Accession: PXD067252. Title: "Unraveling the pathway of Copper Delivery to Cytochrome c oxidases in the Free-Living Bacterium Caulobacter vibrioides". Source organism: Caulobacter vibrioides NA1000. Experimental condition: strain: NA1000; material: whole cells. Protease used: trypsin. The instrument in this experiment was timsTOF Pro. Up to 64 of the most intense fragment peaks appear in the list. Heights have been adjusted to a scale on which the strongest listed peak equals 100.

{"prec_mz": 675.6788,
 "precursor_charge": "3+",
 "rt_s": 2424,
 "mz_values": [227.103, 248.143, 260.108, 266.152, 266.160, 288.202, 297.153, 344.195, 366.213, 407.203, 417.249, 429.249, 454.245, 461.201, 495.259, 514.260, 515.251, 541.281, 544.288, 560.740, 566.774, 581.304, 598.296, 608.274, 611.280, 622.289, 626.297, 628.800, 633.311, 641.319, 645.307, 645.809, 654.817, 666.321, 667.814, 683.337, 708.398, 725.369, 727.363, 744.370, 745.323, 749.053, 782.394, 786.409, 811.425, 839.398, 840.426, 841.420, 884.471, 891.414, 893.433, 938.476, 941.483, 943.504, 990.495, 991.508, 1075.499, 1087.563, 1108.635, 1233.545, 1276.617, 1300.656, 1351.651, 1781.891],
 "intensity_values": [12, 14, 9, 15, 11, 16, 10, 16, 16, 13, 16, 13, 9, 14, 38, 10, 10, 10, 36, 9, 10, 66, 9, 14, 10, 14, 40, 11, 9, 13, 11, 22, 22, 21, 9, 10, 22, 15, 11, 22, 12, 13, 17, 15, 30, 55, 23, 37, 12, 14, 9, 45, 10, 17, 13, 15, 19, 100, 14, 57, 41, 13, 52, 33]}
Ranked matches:
1) QAALE[Dehydrated]MVGGVPVFYPEAHK	fair, 75%
Precursor neutral mass: 2024.015 Da
Assignments: 266.160 y(2)-H2O, 344.195 PVF internal, 366.213 b(4)-H2O, 461.201 YPEA internal, 495.259 b(5), 544.288 y(9)++, 581.304 y(5), 608.274 b(6)-H2O, 626.297 b(6), 725.369 b(7), 744.370 y(6), 782.394 b(8), 839.398 b(9), 938.476 b(10), 990.495 y(8), 1087.563 y(9), 1300.656 y(12)